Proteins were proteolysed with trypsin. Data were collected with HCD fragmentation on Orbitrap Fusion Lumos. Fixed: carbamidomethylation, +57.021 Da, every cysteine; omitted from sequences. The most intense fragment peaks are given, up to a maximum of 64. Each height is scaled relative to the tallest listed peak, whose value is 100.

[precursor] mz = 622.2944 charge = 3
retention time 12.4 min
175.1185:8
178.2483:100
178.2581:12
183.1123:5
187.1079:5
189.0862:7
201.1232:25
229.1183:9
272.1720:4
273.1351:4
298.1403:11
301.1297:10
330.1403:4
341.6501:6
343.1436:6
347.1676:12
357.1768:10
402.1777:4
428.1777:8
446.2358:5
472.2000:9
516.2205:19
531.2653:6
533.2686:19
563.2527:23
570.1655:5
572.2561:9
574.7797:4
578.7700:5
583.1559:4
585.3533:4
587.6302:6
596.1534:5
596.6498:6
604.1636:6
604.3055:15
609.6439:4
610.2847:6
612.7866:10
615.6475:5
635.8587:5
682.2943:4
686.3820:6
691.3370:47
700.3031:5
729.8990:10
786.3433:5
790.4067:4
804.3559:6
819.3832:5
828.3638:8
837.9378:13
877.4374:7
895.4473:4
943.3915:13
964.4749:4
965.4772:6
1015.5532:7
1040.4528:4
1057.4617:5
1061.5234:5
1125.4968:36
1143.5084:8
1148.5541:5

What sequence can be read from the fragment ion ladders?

Precursor at m/z 622.2944 and 3+, hence neutral mass 1863.861 Da.

From the C-terminus, the y series, with water plus one proton (19.018) as its origin:
y1 175.1185: +156.1007 = R
y3 347.1676: +172.0491 = possibly D + G (order not shown)
y4 446.2358: +99.0682 = V
y5 533.2686: +87.0328 = S
y6 604.3055: +71.0369 = A
y7 691.3370: +87.0315 = S
y8 790.4067: +99.0697 = V
y9 877.4374: +87.0307 = S
y10 964.4749: +87.0375 = S
y11 1061.5234: +97.0485 = P
y12 1148.5541: +87.0307 = S
MH+ - last y ion: 716.31 = a gap, left open

b series, N-terminal end first, starting from the mass of a proton (1.007):
b2 229.1183: +228.1110 = possibly D + L/I, or E + V, or M + P (order not shown)
b3 357.1768: +128.0585 = Q
b 804.3559: +447.1791 = a gap, left open

Joining the ladders at b 357.1768 and y 1148.5541: 360.15 = a gap, left open

From these steps alone: {228.1110}Q{360.15}SPSSVSASV{172.0491}R.

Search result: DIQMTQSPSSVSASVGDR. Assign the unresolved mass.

228.1110 = DI (calculated 228.111)
360.15 = MTQ (calculated 360.147)
172.0491 = GD (calculated 172.048)
Its calculated mass is 1863.863 Da, and the precursor gives 1863.861.

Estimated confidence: 99%
Assigned peaks: [(175.1185, "y1"), (347.1676, "y3"), (446.2358, "y4"), (533.2686, "y5"), (604.3055, "y6"), (691.3370, "y7"), (790.4067, "y8"), (877.4374, "y9"), (964.4749, "y10"), (1061.5234, "y11"), (531.2653, "y11++"), (1148.5541, "y12"), (574.7797, "y12++"), (229.1183, "b2"), (357.1768, "b3"), (804.3559, "b7"), (330.1403, "y3-NH3"), (700.3031, "b6-NH3"), (786.3433, "b7-H2O"), (1057.4617, "b10-H2O"), (201.1232, "a2")]